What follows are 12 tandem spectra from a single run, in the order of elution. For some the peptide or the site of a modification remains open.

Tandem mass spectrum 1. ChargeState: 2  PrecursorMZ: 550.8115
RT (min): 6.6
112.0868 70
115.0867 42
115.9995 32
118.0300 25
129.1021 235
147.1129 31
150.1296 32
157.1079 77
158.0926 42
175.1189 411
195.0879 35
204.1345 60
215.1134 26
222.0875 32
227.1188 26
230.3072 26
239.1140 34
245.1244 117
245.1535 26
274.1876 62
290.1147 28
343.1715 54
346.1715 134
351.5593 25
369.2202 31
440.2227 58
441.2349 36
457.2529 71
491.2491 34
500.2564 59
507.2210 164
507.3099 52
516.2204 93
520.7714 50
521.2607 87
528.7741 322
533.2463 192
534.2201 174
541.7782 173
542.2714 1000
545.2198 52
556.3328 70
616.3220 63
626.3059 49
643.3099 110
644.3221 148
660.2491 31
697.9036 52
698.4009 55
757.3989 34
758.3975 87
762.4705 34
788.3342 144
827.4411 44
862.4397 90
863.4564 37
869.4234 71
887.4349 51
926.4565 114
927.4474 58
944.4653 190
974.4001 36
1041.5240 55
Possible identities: unidentified
Precursor neutral mass: 1099.608 Da

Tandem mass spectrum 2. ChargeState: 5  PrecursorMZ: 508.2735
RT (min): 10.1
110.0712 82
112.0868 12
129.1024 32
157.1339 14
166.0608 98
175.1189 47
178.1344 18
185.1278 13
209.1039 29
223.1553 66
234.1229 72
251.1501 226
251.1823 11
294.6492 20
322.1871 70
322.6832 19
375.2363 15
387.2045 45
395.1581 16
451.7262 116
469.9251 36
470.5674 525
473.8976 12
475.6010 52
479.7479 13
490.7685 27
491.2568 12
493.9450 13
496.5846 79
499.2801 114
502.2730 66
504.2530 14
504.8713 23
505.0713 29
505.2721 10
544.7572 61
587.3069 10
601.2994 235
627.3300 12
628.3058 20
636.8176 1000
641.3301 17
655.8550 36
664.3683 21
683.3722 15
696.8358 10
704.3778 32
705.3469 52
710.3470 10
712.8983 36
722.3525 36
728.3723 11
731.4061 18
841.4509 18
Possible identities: no peptide assigned
Precursor neutral mass: 2536.331 Da

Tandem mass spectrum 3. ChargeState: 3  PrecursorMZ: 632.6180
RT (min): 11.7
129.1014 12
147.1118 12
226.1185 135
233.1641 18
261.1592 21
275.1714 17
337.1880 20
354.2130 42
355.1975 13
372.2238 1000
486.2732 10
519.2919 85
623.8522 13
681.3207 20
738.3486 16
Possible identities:
  KQAEQM(ox)ERMM(ox)NDPAGK (prob. 0.20)
  KQAEQM(ox)ERM(ox)MNDPAGK (prob. 0.20)
  KQAEQMERM(ox)M(ox)NDPAGK (prob. 0.20)
The fragments leave the site open.
Precursor neutral mass: 1894.832 Da
Matched peaks for the first candidate:
  372.2238 y4
  226.1185 int PAG
  354.2130 y4-H2O
  275.1714 y3
  355.1975 y4-NH3
  147.1118 y1
  129.1014 y1-H2O

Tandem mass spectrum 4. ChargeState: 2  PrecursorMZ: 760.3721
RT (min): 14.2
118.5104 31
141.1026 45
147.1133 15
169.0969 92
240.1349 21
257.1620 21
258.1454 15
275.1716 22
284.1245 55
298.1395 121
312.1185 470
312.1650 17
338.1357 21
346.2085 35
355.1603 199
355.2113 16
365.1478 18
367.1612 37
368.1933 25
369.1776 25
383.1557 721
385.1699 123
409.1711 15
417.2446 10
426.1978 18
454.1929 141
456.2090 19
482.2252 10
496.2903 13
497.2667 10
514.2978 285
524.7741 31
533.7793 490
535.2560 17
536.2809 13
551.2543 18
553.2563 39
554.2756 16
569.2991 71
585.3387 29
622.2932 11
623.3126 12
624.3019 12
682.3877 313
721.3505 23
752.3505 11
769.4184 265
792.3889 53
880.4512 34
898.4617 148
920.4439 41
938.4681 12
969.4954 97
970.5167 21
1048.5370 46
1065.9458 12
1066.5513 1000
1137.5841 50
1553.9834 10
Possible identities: not identified
Precursor neutral mass: 1518.730 Da

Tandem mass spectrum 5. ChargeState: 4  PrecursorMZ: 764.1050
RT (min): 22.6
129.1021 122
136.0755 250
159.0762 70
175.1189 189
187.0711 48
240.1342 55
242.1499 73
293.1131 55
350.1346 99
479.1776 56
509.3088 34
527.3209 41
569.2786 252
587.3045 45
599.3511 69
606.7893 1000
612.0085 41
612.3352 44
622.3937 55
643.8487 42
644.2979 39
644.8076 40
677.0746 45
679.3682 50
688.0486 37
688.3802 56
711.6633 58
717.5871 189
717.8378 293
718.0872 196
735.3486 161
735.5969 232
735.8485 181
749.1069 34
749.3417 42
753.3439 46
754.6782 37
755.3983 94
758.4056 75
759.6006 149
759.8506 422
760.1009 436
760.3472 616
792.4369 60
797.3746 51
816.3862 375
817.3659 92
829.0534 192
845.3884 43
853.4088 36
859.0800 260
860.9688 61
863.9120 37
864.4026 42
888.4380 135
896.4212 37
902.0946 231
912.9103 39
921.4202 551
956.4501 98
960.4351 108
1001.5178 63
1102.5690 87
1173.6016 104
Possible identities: none found
Precursor neutral mass: 3052.391 Da

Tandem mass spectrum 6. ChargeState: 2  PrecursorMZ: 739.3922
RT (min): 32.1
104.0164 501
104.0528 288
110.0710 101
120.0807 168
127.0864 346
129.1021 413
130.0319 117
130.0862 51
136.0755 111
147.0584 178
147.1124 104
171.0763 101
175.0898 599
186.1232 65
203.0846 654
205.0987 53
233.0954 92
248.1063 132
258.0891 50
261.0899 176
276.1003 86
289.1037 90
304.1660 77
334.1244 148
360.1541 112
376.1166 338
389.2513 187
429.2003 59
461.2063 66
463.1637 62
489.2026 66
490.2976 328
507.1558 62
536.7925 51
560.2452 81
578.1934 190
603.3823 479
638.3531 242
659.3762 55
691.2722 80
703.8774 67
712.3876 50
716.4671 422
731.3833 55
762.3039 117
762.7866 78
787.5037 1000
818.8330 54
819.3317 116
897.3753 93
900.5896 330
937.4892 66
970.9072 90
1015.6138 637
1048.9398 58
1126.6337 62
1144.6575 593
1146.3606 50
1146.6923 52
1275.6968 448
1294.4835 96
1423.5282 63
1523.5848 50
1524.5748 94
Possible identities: unassigned
Precursor neutral mass: 1476.770 Da

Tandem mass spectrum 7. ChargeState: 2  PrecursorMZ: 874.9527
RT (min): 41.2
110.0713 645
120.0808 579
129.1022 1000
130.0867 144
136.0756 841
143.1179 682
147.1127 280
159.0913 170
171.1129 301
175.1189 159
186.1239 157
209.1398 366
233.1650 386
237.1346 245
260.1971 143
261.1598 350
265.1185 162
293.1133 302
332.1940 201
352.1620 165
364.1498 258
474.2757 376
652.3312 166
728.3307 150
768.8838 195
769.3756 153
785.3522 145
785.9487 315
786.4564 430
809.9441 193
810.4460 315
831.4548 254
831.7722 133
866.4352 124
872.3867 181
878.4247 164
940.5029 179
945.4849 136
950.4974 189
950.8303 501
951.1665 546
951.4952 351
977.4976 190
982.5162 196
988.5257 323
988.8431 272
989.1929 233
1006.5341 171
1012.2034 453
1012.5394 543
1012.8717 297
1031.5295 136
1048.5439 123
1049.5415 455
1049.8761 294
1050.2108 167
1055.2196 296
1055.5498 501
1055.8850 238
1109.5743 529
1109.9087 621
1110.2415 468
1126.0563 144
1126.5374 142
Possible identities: unidentified
Precursor neutral mass: 1747.891 Da

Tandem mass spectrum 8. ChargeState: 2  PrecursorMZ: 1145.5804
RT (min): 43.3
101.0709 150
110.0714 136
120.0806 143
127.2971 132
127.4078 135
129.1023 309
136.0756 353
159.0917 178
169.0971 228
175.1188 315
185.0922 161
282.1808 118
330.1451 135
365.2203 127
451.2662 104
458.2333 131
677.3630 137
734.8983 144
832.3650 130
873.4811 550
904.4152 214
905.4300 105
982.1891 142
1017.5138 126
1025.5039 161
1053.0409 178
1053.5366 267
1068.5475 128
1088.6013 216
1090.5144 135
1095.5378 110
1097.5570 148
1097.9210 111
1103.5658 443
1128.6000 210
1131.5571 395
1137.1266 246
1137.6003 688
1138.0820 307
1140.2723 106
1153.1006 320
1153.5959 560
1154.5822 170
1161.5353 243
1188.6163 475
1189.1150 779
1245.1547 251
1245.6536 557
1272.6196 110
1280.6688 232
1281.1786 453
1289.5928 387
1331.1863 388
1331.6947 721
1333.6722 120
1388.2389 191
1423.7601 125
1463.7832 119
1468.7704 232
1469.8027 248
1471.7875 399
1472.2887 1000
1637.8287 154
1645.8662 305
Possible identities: no confident match
Precursor neutral mass: 2289.146 Da

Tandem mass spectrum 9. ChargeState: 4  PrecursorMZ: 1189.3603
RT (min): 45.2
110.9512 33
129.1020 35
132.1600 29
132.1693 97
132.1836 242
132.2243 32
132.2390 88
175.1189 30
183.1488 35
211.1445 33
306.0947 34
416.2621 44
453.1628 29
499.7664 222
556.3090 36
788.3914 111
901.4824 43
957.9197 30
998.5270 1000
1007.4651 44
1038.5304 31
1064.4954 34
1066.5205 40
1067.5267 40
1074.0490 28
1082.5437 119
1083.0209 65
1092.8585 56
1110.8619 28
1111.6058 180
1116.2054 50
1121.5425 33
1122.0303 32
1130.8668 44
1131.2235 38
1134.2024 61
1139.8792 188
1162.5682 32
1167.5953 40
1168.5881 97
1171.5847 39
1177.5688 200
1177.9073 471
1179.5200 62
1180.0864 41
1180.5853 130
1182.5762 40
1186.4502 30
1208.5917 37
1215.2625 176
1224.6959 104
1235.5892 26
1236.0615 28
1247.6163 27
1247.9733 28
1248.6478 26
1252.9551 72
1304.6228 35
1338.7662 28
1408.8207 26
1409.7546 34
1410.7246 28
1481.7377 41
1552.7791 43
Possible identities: unassigned
Precursor neutral mass: 4753.412 Da

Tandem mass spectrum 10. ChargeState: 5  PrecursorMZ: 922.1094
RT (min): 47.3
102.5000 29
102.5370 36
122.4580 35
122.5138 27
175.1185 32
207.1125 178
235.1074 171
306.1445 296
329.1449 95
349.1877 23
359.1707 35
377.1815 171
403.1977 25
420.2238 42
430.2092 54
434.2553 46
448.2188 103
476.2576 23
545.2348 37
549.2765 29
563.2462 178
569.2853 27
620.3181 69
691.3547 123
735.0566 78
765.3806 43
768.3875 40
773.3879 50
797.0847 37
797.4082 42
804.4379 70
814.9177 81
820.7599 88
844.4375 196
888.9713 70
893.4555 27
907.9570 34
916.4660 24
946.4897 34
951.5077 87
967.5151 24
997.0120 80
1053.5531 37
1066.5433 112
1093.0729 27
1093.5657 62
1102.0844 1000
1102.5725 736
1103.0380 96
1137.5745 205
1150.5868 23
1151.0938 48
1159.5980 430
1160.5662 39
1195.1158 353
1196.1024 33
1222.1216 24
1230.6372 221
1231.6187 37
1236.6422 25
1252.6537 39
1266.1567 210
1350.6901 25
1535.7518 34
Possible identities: none found
Precursor neutral mass: 4605.511 Da
Some peaks fit a peptide that may have been co-isolated: SFAAADPLTDKIGQNVADFLAADMKR, charge 3, m/z 922.47; its peaks: y1 175.1185, b2 235.1074, b3 306.1445, b4 377.1815, y3 434.2553, b5 448.2188, b6 563.2462, y5 620.3181, y6 691.3547, b8 773.3879, y7 804.4379, y8 951.5077, y10 1137.5745, b12 1230.6372, y11 1236.6422, y12 1350.6901

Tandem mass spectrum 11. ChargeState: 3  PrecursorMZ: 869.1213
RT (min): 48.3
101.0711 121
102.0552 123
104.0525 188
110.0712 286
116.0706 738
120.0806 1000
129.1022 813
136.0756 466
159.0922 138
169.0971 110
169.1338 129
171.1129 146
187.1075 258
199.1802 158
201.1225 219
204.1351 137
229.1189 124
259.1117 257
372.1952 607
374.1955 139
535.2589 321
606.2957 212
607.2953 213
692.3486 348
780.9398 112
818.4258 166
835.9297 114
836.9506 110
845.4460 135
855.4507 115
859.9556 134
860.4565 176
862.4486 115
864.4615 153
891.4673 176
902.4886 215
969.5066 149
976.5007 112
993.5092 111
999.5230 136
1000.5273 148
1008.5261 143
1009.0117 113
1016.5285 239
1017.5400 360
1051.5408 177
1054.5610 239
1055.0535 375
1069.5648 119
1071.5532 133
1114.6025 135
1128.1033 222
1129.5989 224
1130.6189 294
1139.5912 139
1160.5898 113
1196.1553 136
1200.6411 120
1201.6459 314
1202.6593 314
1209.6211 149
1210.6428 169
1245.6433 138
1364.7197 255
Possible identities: no reliable match
Precursor neutral mass: 2604.342 Da

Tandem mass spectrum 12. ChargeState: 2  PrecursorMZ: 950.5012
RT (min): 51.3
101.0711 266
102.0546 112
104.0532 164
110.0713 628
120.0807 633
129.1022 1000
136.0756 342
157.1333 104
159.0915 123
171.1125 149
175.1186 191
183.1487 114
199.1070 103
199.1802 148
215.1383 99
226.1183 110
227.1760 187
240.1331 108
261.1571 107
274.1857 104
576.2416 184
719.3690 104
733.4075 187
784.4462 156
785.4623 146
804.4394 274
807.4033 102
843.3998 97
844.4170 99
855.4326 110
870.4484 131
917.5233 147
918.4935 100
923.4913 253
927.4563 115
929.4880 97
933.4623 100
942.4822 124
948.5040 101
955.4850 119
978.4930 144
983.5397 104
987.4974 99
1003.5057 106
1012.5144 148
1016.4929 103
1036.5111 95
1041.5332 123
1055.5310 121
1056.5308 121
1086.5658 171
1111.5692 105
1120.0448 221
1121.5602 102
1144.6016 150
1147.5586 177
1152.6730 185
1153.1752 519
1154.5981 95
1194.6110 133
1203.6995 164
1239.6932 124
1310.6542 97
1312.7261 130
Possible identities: no reliable match
Precursor neutral mass: 1898.988 Da

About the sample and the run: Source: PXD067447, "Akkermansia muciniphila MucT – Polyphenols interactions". Organism: Akkermansia muciniphila ATCC BAA-835. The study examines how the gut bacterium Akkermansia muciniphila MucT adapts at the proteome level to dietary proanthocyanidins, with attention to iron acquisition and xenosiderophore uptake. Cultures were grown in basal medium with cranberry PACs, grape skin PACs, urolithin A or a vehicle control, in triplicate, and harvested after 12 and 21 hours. The protease here was trypsin. Instrument = Orbitrap Exploris 480; fragmentation = HCD.